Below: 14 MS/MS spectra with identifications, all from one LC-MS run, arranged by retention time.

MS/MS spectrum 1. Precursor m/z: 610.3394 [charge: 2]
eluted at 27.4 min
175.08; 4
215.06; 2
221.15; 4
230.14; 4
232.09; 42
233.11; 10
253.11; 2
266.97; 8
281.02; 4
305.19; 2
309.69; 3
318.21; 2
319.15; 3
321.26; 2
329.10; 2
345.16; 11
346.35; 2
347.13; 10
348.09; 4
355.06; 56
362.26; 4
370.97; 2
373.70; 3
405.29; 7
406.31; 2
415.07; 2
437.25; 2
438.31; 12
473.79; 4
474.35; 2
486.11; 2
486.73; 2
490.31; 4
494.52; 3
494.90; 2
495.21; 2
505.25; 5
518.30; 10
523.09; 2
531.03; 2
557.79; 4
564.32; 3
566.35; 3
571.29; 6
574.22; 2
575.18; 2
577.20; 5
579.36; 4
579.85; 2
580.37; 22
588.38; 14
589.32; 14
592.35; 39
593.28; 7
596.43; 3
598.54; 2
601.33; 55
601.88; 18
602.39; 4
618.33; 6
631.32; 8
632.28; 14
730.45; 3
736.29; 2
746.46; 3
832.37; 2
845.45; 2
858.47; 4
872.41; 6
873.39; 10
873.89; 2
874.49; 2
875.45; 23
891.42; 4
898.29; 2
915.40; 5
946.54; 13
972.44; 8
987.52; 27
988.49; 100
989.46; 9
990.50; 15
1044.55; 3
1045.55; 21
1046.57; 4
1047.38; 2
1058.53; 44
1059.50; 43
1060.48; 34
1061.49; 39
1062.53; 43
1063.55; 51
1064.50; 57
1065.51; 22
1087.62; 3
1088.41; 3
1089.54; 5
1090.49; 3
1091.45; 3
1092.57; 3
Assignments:
- 175.08: y1
- 345.16: y3
- 474.35: y4
- 730.45: y6
- 362.26: b1
- 490.31: b2
- 618.33: b3
- 746.46: b4
- 875.45: b5
- 946.54: b6
- 1045.55: b7
- 601.33: p-H2O++
- 1046.57: b7 M+1
Shortlist: {"(tmtpro)-GQQQEAVR": "fairly high, 90%"}
Bond coverage: 7 of 7; Species: Streptomyces formicae

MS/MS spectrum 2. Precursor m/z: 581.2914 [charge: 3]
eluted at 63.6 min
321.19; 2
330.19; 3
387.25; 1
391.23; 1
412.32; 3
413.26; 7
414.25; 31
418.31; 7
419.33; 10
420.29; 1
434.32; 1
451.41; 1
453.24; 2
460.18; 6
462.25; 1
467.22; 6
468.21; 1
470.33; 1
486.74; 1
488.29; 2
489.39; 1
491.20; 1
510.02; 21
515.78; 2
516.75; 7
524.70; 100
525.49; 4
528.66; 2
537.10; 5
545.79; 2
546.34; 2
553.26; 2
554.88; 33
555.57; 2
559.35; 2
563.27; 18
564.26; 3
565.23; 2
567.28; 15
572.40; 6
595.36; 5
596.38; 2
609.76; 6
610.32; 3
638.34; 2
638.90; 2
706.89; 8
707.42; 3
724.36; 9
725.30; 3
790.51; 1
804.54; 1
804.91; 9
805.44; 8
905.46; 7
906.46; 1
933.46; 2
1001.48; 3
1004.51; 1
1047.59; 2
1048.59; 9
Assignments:
- 330.19: y3
- 467.22: y4
- 595.36: y6
- 724.36: y7
- 419.33: y8++
- 418.31: b1
- 905.46: b6
- 510.02: b7++
- 609.76: b9++
- 638.34: b10++
- 706.89: b11++
- 804.91: b13++
- 468.21: y4 M+1
- 596.38: y6 M+1
- 725.30: y7 M+1
- 906.46: b6 M+1
Shortlist: {"(tmtpro)-LADADDIEAGHPVD": "high, 99%"}
Bond coverage: 8 of 13; Species: Streptomyces formicae

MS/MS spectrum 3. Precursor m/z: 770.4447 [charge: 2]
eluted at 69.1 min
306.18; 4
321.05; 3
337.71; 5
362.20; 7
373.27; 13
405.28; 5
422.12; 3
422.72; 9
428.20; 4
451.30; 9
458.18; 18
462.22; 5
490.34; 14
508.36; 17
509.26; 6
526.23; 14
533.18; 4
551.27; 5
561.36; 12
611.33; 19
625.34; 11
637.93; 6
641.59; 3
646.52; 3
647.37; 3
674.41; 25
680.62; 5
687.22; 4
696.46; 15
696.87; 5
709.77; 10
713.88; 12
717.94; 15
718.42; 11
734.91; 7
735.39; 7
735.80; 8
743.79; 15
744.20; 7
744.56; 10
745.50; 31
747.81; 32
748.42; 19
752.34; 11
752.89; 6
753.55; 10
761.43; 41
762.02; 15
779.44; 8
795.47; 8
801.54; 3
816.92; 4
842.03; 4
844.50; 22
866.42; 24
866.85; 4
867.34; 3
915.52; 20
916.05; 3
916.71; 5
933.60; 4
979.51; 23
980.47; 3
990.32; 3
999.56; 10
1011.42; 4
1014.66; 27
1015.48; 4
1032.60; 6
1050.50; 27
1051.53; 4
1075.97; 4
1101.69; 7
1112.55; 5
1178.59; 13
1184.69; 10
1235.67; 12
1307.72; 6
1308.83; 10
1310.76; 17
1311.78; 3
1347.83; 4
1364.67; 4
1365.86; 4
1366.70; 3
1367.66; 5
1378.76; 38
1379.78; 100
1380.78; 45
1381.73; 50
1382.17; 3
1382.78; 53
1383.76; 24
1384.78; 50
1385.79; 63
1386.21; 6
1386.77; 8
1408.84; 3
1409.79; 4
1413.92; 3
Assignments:
- 526.23: y4
- 625.34: y5
- 696.46: y6
- 795.47: y7
- 866.42: y8
- 979.51: y9
- 1050.50: y10
- 1178.59: y11
- 362.20: b1
- 561.36: b3
- 674.41: b4
- 745.50: b5
- 844.50: b6
- 915.52: b7
- 1014.66: b8
- 1101.69: b9
- 1365.86: b11
- 321.05: y2-NH3
- 422.12: y3-NH3
- 1032.60: y10-H2O
- 1184.69: b10-H2O
- 1347.83: b11-H2O
- 462.22: a2
- 490.34: b2 or y9++
- 761.43: p-H2O++
- 980.47: y9 M+1
- 1015.48: b8 M+1
- 1051.53: y10 M+1
- 1366.70: b11 M+1
Shortlist: {"(tmtpro)-GQALAVAVSTYR": "high, 99%"}
Bond coverage: 10 of 11; Species: Streptomyces formicae

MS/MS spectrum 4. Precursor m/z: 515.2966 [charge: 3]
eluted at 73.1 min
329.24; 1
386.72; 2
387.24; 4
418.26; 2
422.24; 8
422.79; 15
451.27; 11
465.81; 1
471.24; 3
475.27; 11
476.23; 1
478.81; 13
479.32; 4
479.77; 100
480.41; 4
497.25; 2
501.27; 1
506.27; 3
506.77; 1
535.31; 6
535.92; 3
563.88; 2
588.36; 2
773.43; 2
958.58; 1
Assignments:
- 418.26: y3
- 475.27: y4
- 588.36: y5
- 422.24: b6++
- 478.81: b7++
- 535.31: b8++
- 476.23: y4 M+1
Shortlist: {"(tmtpro)-APEAVALLGDQR": "fairly high, 90%"}
Bond coverage: 4 of 11; Species: Streptomyces formicae

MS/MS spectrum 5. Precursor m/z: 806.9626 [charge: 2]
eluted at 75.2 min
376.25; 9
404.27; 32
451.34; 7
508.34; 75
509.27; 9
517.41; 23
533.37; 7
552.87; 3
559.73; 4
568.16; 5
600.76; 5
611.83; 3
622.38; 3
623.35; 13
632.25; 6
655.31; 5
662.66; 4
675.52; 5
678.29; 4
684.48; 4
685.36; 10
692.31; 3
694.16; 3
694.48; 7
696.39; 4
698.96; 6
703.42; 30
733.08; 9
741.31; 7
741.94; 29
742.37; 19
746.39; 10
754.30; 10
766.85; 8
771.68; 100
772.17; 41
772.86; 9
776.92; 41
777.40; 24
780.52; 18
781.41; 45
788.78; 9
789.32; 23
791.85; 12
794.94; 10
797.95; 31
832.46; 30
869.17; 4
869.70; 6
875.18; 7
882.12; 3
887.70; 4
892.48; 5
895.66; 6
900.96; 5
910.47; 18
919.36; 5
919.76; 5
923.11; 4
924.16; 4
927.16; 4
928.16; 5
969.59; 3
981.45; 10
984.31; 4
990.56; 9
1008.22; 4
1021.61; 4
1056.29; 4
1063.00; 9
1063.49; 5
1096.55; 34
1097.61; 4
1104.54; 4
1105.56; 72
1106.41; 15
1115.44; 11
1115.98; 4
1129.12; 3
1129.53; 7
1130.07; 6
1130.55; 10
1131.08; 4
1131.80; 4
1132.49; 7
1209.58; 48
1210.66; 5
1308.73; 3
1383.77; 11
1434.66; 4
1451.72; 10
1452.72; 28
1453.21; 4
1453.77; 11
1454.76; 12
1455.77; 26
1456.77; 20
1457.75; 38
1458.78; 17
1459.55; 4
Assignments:
- 451.34: y1
- 508.34: y2
- 623.35: y3
- 694.48: y4
- 781.41: y5
- 910.47: y6
- 1096.55: y7
- 1209.58: y8
- 404.27: b1
- 517.41: b2
- 703.42: b3
- 832.46: b4
- 990.56: b6
- 1105.56: b7
- 892.48: y6-H2O
- 685.36: b3-H2O
- 376.25: a1
- 675.52: a3
- 797.95: p-H2O++
- 509.27: y2 M+1
- 1097.61: y7 M+1
- 1106.41: b7 M+1
- 1210.66: y8 M+1
Shortlist: {"(tmtpro)-VLWESADGK(tmtpro)": "high, 99%"}
Bond coverage: 8 of 8; Species: Streptomyces formicae

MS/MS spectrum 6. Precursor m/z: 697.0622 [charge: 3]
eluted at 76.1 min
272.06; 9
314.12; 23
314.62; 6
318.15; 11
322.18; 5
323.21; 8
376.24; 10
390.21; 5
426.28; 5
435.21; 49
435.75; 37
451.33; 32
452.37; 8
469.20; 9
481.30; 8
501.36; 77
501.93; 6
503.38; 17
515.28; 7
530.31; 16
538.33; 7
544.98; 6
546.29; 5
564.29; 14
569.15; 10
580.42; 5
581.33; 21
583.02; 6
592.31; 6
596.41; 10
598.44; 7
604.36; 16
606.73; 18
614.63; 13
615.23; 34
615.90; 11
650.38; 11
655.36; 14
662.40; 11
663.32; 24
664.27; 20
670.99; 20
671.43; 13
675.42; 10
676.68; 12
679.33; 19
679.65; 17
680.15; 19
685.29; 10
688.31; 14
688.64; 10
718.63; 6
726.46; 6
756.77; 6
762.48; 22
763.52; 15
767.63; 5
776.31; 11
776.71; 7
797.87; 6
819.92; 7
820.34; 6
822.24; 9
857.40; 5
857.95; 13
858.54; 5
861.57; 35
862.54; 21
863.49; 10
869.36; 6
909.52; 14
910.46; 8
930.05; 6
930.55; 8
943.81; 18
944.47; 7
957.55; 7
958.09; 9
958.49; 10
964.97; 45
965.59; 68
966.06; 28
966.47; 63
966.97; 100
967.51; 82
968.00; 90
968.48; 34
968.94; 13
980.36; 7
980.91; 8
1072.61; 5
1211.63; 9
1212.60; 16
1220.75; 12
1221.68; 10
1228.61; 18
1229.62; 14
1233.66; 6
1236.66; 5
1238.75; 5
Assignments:
- 272.06: y2
- 869.36: y7
- 1228.61: y10
- 615.23: y10++
- 857.95: y15++
- 376.24: b1
- 564.29: b3
- 663.32: b4
- 762.48: b5
- 861.57: b6
- 958.49: b7
- 1220.75: b9
- 767.63: b12++
- 909.52: b14++
- 958.09: b15++
- 538.33: y4-H2O
- 546.29: b3-H2O
- 435.21: a2
- 862.54: b6 M+1
- 1221.68: b9 M+1
- 1229.62: y10 M+1
Shortlist: {"(tmtpro)-ASTVVVPFDLEAQRPR": "high, 99%"}
Bond coverage: 10 of 15; Species: Streptomyces formicae

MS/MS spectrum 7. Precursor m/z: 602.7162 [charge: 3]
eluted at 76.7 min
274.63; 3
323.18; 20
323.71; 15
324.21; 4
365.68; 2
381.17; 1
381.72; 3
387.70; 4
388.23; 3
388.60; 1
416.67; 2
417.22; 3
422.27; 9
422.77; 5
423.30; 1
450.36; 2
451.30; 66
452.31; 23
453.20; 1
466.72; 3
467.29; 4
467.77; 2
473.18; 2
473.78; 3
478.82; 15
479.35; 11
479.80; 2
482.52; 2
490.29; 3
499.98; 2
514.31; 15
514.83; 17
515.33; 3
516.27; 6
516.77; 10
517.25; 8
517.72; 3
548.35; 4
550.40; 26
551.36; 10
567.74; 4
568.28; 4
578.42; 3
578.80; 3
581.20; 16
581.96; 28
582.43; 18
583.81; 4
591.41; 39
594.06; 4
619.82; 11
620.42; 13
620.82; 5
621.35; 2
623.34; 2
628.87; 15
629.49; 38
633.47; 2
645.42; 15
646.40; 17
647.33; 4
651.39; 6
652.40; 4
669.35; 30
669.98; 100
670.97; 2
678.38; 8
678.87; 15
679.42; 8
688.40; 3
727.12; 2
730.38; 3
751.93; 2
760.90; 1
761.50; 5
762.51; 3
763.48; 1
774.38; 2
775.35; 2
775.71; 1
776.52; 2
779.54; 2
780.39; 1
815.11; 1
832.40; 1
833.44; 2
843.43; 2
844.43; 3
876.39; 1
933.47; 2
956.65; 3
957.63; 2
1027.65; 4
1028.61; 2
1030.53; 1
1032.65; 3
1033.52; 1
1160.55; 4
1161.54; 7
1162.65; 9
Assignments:
- 451.30: y1
- 550.40: y2
- 651.39: y3
- 779.54: y4
- 482.52: y6++
- 730.38: b5
- 843.43: b6
- 422.27: b6++
- 956.65: b7
- 478.82: b7++
- 1027.65: b8
- 514.31: b8++
- 578.42: b9++
- 628.87: b10++
- 761.50: y4-H2O
- 619.82: b10-H2O++
- 669.35: b11-H2O++
- 452.31: y1 M+1
- 551.36: y2 M+1
- 780.39: y4 M+1
- 957.63: b7 M+1
- 1028.61: b8 M+1
Shortlist: {"(tmtpro)-GAPTVILAQTVK(tmtpro)": "high, 98%"}
Bond coverage: 7 of 11

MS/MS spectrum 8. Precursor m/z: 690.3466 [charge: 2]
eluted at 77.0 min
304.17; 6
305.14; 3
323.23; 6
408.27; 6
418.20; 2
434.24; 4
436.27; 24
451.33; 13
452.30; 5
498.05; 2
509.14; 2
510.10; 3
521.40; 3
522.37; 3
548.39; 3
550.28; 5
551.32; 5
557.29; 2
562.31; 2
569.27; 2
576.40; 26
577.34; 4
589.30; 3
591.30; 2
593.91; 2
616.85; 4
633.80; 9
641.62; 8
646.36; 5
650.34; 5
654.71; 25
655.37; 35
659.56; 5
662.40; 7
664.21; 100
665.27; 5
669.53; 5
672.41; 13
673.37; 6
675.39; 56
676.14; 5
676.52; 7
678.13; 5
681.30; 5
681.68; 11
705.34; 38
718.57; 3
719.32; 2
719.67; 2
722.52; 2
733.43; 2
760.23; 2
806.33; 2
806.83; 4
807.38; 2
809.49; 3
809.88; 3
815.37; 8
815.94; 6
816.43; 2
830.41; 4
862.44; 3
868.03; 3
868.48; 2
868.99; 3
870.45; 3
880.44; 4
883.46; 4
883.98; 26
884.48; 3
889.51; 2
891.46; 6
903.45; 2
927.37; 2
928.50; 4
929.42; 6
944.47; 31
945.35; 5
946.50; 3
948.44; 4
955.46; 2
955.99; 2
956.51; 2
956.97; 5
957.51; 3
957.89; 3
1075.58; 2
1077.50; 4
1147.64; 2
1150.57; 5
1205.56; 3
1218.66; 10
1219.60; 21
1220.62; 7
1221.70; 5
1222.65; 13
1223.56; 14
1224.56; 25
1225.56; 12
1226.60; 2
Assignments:
- 675.39: y4
- 944.47: y7
- 436.27: b1
- 705.34: b4
- 891.46: b5
- 1077.50: b6
- 1205.56: b7
- 830.41: y6-NH3
- 408.27: a1
- 562.31: a3
- 681.68: p-H2O++
- 945.35: y7 M+1
Shortlist: {"(tmtpro)-MPGDWWQR": "fairly high, 90%"}
Bond coverage: 5 of 7; Species: Streptomyces formicae

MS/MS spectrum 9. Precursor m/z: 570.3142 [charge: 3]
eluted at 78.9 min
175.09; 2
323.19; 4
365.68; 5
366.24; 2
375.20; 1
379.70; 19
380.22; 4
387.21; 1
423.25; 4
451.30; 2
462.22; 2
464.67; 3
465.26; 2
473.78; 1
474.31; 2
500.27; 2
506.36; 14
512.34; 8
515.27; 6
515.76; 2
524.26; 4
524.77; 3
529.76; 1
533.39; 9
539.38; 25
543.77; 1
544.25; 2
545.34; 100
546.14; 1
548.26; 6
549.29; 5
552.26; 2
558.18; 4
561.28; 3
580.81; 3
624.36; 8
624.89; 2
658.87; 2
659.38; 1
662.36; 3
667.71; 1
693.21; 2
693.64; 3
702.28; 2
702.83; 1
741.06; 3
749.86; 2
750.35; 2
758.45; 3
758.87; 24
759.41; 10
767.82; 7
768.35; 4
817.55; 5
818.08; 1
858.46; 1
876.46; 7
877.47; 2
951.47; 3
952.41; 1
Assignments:
- 175.09: y2
- 662.36: y7
- 951.47: y10
- 548.26: b2
- 758.45: b4
- 379.70: b4++
- 580.81: b8++
- 624.36: b9++
- 545.34: b13+++
- 515.27: b7-H2O++
- 658.87: b10-H2O++
- 758.87: b12-H2O++
- 952.41: y10 M+1
Shortlist: {"(tmtpro)-DQPISTTLSSSLVG": "fairly high, 90%"}
Bond coverage: 7 of 13; Species: Streptomyces formicae

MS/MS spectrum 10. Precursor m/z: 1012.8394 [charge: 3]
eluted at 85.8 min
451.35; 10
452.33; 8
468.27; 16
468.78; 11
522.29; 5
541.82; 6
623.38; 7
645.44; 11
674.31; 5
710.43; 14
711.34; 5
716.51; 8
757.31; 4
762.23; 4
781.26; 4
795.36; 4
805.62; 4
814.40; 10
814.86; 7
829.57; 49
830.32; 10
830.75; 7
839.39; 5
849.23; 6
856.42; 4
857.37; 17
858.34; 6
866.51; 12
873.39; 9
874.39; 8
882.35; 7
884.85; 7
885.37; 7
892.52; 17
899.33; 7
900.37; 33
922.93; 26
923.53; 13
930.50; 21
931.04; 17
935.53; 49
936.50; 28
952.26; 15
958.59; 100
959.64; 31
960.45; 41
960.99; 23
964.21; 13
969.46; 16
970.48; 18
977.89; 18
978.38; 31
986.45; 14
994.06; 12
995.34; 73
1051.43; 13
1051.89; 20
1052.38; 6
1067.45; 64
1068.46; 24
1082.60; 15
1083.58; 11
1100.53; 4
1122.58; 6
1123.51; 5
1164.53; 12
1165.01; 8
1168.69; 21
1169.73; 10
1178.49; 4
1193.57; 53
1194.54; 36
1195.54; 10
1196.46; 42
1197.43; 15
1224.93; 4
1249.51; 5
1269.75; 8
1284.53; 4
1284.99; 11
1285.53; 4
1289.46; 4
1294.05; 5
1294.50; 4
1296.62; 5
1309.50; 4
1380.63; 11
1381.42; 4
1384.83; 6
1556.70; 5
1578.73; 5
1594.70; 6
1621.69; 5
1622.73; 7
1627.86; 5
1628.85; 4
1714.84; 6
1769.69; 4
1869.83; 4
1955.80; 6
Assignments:
- 451.35: y1
- 522.29: y2
- 623.38: y3
- 710.43: y4
- 935.53: y7
- 468.27: y7++
- 1082.60: y8
- 541.82: y8++
- 922.93: y14++
- 1196.46: y19++
- 1122.58: b8
- 1193.57: b9
- 1621.69: b13
- 884.85: b14++
- 978.38: b15++
- 1051.89: b16++
- 1164.53: b19++
- 711.34: y4 M+1
- 936.50: y7 M+1
- 1083.58: y8 M+1
- 1123.51: b8 M+1
- 1194.54: b9 M+1
Shortlist: {"(tmtpro)-GVQGTNC(cam)TAPDTDFWFPGASTAK(tmtpro)": "fairly high, 90%"}
Bond coverage: 11 of 22; Species: Streptomyces formicae

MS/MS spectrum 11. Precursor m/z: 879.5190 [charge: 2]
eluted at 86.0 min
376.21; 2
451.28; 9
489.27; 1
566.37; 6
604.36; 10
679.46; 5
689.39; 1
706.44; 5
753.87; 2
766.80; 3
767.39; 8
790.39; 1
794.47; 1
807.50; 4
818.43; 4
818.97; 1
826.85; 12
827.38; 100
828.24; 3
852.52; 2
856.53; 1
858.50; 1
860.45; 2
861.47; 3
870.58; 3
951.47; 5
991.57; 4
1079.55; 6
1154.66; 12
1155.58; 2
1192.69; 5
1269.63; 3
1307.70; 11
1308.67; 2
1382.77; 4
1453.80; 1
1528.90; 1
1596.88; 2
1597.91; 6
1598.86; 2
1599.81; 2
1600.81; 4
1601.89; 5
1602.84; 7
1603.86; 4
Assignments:
- 451.28: y1
- 566.37: y2
- 679.46: y3
- 807.50: y4
- 991.57: y6
- 1154.66: y7
- 1269.63: y8
- 1382.77: y9
- 376.21: b1
- 604.36: b3
- 767.39: b4
- 951.47: b6
- 1079.55: b7
- 1192.69: b8
- 1307.70: b9
- 861.47: y5-NH3
- 852.52: a5
- 870.58: p-H2O++
- 1155.58: y7 M+1
- 1308.67: b9 M+1
Shortlist: {"(tmtpro)-ALDYIAQIDK(tmtpro)": "high, 99%"}
Bond coverage: 8 of 9

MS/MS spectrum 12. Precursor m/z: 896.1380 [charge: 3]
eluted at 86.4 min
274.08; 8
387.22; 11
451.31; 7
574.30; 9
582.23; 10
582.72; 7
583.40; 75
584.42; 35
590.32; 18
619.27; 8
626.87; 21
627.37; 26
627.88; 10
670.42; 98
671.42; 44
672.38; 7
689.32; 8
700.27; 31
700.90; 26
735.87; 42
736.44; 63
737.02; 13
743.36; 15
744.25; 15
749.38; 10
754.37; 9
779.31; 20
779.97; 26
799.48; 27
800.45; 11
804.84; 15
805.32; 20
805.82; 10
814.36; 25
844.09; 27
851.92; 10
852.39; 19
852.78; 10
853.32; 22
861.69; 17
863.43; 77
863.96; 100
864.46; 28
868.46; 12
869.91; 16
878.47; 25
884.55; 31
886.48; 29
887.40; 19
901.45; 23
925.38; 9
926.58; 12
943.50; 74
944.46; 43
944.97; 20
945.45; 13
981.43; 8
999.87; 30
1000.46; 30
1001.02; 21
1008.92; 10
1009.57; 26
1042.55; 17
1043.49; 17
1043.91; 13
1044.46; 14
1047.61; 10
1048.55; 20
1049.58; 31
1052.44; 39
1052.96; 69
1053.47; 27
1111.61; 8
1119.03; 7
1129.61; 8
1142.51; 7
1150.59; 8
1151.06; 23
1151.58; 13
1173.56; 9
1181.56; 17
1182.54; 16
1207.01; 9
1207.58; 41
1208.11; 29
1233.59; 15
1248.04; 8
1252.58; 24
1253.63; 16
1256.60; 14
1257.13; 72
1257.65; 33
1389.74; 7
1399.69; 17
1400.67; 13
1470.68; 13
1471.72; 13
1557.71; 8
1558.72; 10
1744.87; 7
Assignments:
- 274.08: y2
- 387.22: y3
- 583.40: y5
- 670.42: y6
- 799.48: y7
- 886.48: y8
- 943.50: y9
- 1042.55: y10
- 1129.61: y11
- 1048.55: y20++
- 754.37: b5
- 981.43: b7
- 1181.56: b9
- 1252.58: b10
- 1399.69: b11
- 1470.68: b12
- 735.87: b12++
- 1557.71: b13
- 779.31: b13++
- 901.45: b16++
- 944.97: b17++
- 1008.92: b18++
- 1052.96: b19++
- 1151.06: b21++
- 1207.58: b22++
- 1257.13: b23++
- 868.46: y8-H2O
- 926.58: y9-NH3
- 1111.61: y11-H2O
- 863.43: b15-H2O++
- 999.87: b18-H2O++
- 853.32: b6 or y17++
- 584.42: y5 M+1
- 671.42: y6 M+1
- 800.45: y7 M+1
- 887.40: y8 M+1
- 1182.54: b9 M+1
- 1253.63: b10 M+1
- 1400.67: b11 M+1
- 1471.72: b12 M+1
Shortlist: {"(tmtpro)-GDGGYVQSLAFASSVGSESPVIVR": "high, 99%"}
Bond coverage: 17 of 23; Species: Streptomyces formicae

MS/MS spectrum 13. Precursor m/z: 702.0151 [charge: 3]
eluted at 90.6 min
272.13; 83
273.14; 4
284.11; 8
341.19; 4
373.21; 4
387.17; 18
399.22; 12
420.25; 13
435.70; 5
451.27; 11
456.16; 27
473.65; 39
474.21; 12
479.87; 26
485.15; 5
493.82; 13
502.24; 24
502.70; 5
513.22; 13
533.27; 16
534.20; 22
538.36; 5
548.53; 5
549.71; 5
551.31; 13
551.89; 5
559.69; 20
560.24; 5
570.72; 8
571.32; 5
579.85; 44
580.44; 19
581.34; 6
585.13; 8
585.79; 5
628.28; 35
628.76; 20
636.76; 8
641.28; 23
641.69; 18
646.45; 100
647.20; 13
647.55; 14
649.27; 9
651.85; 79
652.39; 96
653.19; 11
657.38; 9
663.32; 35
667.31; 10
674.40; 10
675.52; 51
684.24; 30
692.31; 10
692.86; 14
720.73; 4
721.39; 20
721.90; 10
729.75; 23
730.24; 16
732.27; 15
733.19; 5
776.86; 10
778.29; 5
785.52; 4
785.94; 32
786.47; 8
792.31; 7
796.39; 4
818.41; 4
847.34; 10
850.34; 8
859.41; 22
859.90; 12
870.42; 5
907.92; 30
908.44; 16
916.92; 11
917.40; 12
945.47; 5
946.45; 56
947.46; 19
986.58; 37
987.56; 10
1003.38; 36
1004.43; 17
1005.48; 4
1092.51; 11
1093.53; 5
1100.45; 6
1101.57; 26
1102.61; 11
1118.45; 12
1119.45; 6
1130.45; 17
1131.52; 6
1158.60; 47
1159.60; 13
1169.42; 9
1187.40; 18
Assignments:
- 272.13: y2
- 387.17: y3
- 534.20: y4
- 663.32: y5
- 792.31: y6
- 946.45: y8
- 473.65: y8++
- 1003.38: y9
- 502.24: y9++
- 1118.45: y10
- 559.69: y10++
- 729.75: y13++
- 420.25: b1
- 533.27: b2
- 646.45: b3
- 986.58: b6
- 1101.57: b7
- 1158.60: b8
- 579.85: b8++
- 628.28: b9++
- 785.94: b12++
- 859.41: b13++
- 917.40: b14++
- 1100.45: y10-H2O
- 907.92: b14-H2O++
- 947.46: y8 M+1
- 987.56: b6 M+1
- 1004.43: y9 M+1
- 1102.61: b7 M+1
- 1119.45: y10 M+1
- 1159.60: b8 M+1
Shortlist: {"(tmtpro)-DLLGPWDGPGEEFDPR": "high, 99%"}
Bond coverage: 12 of 15; Species: Streptomyces formicae

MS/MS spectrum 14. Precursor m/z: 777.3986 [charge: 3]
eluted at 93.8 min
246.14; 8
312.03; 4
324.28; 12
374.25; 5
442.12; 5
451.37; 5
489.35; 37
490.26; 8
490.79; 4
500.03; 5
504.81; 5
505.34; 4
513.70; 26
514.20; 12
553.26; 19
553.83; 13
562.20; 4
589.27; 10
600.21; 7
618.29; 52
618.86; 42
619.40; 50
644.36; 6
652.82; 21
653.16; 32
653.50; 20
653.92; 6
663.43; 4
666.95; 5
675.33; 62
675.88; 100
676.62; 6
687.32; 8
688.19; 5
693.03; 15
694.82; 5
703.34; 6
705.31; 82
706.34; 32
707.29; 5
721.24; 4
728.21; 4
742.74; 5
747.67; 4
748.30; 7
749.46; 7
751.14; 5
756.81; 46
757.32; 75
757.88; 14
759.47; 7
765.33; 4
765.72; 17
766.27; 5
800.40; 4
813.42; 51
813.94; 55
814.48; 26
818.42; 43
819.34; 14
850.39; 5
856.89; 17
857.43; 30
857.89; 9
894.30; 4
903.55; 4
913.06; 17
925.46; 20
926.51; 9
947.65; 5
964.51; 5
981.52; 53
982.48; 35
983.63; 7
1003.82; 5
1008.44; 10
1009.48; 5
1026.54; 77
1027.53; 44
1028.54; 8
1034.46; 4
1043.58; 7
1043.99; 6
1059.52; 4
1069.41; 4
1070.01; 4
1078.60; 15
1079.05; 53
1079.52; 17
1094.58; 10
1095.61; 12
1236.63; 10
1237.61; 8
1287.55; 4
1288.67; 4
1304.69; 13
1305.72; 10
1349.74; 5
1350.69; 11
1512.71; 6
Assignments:
- 246.14: y2
- 374.25: y3
- 489.35: y4
- 618.29: y5
- 705.31: y6
- 818.42: y7
- 981.52: y8
- 1094.58: y9
- 1304.69: y11
- 653.16: y11++
- 703.34: y12++
- 663.43: b4
- 925.46: b6
- 1026.54: b7
- 1236.63: b9
- 618.86: b9++
- 1349.74: b10
- 675.33: b10++
- 1512.71: b11
- 757.32: b11++
- 813.42: b12++
- 857.43: b13++
- 1078.60: b17++
- 600.21: y5-H2O
- 687.32: y6-H2O
- 800.40: y7-H2O
- 964.51: y8-NH3
- 1008.44: b7-H2O
- 1095.61: a8
- 490.26: y4 M+1
- 706.34: y6 M+1
- 819.34: y7 M+1
- 926.51: b6 M+1
- 982.48: y8 M+1
- 1009.48: b7-H2O M+1
- 1027.53: b7 M+1
- 1237.61: b9 M+1
- 1305.72: y11 M+1
Shortlist: {"(tmtpro)-ATGEDFTPLLYLSEDQAR": "high, 99%"}
Bond coverage: 12 of 17; Species: Streptomyces formicae

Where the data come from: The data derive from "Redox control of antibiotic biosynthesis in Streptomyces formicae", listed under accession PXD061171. Derived from Streptomyces formicae. Experimental condition: material: whole-cell biomass; medium: SFM agar; time: 5 days growth. The sample was digested using trypsin. Spectra from Orbitrap Eclipse, fragmentation method CID. Fragment masses are of low resolution, good to about 0.5 m/z.